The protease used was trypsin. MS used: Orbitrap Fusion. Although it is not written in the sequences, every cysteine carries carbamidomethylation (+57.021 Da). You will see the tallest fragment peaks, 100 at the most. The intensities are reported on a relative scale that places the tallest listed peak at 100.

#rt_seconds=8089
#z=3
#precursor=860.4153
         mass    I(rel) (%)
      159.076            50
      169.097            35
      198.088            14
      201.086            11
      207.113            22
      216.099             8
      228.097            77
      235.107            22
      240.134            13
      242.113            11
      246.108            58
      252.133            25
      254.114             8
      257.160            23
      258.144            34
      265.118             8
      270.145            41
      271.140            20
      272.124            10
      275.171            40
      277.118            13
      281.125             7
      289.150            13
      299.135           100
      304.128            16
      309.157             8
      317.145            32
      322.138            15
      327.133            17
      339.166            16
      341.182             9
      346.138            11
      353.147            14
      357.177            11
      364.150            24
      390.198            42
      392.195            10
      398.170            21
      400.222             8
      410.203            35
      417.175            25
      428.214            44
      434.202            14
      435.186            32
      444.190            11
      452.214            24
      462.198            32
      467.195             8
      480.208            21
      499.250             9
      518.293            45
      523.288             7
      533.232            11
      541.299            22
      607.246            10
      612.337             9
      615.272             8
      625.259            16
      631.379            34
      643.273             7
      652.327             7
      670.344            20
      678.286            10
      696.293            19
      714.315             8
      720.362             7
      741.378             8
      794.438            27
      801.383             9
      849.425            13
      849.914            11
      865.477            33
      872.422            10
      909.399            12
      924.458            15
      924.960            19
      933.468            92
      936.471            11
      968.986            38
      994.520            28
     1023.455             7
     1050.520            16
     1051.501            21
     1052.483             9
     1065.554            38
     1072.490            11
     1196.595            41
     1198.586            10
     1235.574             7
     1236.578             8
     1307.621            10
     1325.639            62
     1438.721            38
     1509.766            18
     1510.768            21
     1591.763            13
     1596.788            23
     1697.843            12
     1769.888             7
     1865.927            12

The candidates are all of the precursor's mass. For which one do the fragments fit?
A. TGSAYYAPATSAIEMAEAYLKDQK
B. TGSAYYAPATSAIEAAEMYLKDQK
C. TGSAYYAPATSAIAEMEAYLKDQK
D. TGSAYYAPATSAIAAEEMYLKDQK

Answer: A
Matched b and y ions by option: 25 for A, 22 for B, 23 for C and 21 for D.

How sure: 0.99
What each peak is: [(159.08, "b2"), (169.10, "internal AP"), (198.09, "internal GSA-H2O"), (201.09, "internal AE"), (207.11, "internal AY-CO"), (216.10, "internal GSA"), (228.10, "b3-H2O"), (235.11, "internal AY"), (240.13, "internal APA"), (246.11, "b3"), (252.13, "internal PAT-H2O"), (254.11, "internal AEA-H2O"), (257.16, "y2-H2O"), (258.14, "y2-NH3"), (270.15, "internal PAT"), (272.12, "internal AEA"), (275.17, "y2"), (289.15, "a4"), (299.14, "b4-H2O"), (304.13, "internal SAY-H2O"), (317.15, "b4"), (322.14, "internal SAY"), (327.13, "internal YY"), (341.18, "internal APAT"), (346.14, "internal EAY-H2O"), (357.18, "internal PATS"), (364.15, "internal EAY"), (390.20, "y3"), (398.17, "internal AYY"), (428.21, "internal PATSA"), (435.19, "internal AEAY"), (452.21, "a5"), (462.20, "b5-H2O"), (480.21, "b5"), (518.29, "y4"), (541.30, "internal PATSAI"), (615.27, "a6"), (625.26, "b6-H2O"), (631.38, "y5"), (643.27, "b6"), (696.29, "b7-H2O"), (714.32, "b7"), (794.44, "y6"), (849.43, "y15(2+)"), (865.48, "y7"), (924.46, "y17-H2O(2+)"), (924.96, "y17-NH3(2+)"), (933.47, "y17(2+)"), (968.99, "y18(2+)"), (994.52, "y8"), (1050.52, "y19(2+)"), (1065.55, "y9"), (1196.60, "y10"), (1236.58, "b13-H2O"), (1307.62, "y11-H2O"), (1325.64, "y11"), (1438.72, "y12"), (1509.77, "y13"), (1510.77, "y13 isotope"), (1596.79, "y14"), (1697.84, "y15"), (1865.93, "y17")]